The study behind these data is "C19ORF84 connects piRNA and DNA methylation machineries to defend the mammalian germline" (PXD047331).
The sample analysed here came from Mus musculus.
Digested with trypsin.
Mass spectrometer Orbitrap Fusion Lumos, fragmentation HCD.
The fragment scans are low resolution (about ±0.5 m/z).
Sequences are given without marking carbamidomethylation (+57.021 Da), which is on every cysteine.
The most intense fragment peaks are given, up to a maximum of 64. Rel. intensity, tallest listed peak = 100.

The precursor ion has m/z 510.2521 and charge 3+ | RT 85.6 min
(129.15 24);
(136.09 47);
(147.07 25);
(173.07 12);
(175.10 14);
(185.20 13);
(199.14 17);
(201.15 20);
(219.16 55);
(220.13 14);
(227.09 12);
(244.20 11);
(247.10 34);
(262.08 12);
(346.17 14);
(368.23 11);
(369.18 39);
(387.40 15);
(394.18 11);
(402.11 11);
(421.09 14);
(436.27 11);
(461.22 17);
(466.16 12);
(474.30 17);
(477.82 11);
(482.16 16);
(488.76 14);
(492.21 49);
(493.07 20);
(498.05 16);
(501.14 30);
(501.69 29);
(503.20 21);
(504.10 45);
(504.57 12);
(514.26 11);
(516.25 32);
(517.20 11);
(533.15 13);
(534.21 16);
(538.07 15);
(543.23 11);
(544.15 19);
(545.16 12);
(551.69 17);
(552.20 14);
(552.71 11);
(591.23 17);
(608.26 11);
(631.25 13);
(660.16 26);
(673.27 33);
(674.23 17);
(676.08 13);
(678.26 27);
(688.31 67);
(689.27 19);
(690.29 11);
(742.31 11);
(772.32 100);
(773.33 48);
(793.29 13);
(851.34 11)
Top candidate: HEPGLGSYGDELVR
Chance of being right: 0.99
Chemical formula: C66H101N19O23
Monoisotopic mass: 1527.7318 Da
Precursor error: +1.8 ppm
Intensity explained: 26%
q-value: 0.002
Protein: Hypermethylated in cancer 1 protein (Hic1, Q9R1Y5)
Location: 334-347
Measured neutral mass: 1527.734 Da
Residues the ladder does not order: H1-L5, L12-V13
Peak identities:
(129.15 24) unassigned;
(136.09 47) immonium Y;
(147.07 25) unassigned;
(173.07 12) unassigned;
(175.10 14) y1;
(185.20 13) unassigned;
(199.14 17) unassigned;
(201.15 20) unassigned;
(219.16 55) unassigned;
(220.13 14) unassigned;
(227.09 12) unassigned;
(244.20 11) unassigned;
(247.10 34) unassigned;
(262.08 12) unassigned;
(346.17 14) b3-H2O;
(368.23 11) unassigned;
(369.18 39) y3-H2O;
(387.40 15) y3;
(394.18 11) unassigned;
(402.11 11) unassigned;
(421.09 14) b4 or b8^2;
(436.27 11) unassigned;
(461.22 17) unassigned;
(466.16 12) unassigned;
(474.30 17) unassigned;
(477.82 11) unassigned;
(482.16 16) unassigned;
(488.76 14) unassigned;
(492.21 49) unassigned;
(493.07 20) unassigned;
(498.05 16) unassigned;
(501.14 30) unassigned;
(501.69 29) unassigned;
(503.20 21) unassigned;
(504.10 45) unassigned;
(504.57 12) unassigned;
(514.26 11) unassigned;
(516.25 32) y4;
(517.20 11) y4+i;
(533.15 13) unassigned;
(534.21 16) b5;
(538.07 15) unassigned;
(543.23 11) unassigned;
(544.15 19) unassigned;
(545.16 12) unassigned;
(551.69 17) unassigned;
(552.20 14) unassigned;
(552.71 11) unassigned;
(591.23 17) b6;
(608.26 11) unassigned;
(631.25 13) y5;
(660.16 26) unassigned;
(673.27 33) unassigned;
(674.23 17) unassigned;
(676.08 13) unassigned;
(678.26 27) b7;
(688.31 67) y6;
(689.27 19) y6+i;
(690.29 11) unassigned;
(742.31 11) unassigned;
(772.32 100) unassigned;
(773.33 48) unassigned;
(793.29 13) unassigned;
(851.34 11) y7